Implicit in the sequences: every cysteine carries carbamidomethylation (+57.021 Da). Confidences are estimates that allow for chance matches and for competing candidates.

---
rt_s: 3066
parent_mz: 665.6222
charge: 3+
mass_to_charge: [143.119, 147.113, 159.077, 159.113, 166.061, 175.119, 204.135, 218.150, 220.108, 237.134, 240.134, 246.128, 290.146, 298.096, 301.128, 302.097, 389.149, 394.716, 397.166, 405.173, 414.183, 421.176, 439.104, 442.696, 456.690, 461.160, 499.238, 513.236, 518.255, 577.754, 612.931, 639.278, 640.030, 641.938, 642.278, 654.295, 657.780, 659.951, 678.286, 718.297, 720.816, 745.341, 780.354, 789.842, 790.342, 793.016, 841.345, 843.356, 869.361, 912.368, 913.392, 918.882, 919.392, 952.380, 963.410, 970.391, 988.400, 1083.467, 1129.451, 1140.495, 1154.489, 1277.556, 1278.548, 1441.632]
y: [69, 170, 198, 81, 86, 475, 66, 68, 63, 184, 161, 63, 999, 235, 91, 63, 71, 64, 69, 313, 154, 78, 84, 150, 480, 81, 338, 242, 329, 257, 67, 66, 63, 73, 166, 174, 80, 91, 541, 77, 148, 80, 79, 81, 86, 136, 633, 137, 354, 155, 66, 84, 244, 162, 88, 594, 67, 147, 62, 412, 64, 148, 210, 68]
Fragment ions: 159.077 = b2, 175.119 = y1, 240.134 = b3-H2O, 290.146 = y2, 298.096 = internal CH, 301.128 = internal HY, 389.149 = internal CLD, 397.166 = internal VCH, 405.173 = y3, 421.176 = y6++, 456.690 = b8++, 461.160 = internal CHY, 513.236 = b9++, 518.255 = y4, 577.754 = b10++, 612.931 = y14+++, 639.278 = y10++, 641.938 = y15+++, 642.278 = y15+++ 13C, 659.951 = precursor-NH3+++, 678.286 = y5, 718.297 = b6, 720.816 = y11++, 841.345 = y6, 869.361 = y13++, 912.368 = b8, 918.882 = y14++, 952.380 = y7-H2O, 970.391 = y7, 1083.467 = y8, 1140.495 = y9, 1154.489 = b10, 1277.556 = y10
First choice: ASVCHYHGIEYCLDDR (0.99)
Modifications: only the fixed ones; Molecular formula: C84H123N25O28S2; Theoretical neutral mass: 1993.8411 Da; Error: +1.8 ppm; Backbone bonds with an ion: 14 of 15; From protein: Mdm2-binding protein (MTBP, Q96DY7); Residues: 651-666; Residues the ladder does not order: C4-H5

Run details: Source organism: Homo sapiens. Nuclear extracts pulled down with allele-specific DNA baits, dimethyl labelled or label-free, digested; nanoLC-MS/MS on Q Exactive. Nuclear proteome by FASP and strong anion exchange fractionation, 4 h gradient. Experimental condition: strain: LoVo. Digested with trypsin. Fragmentation technique: HCD.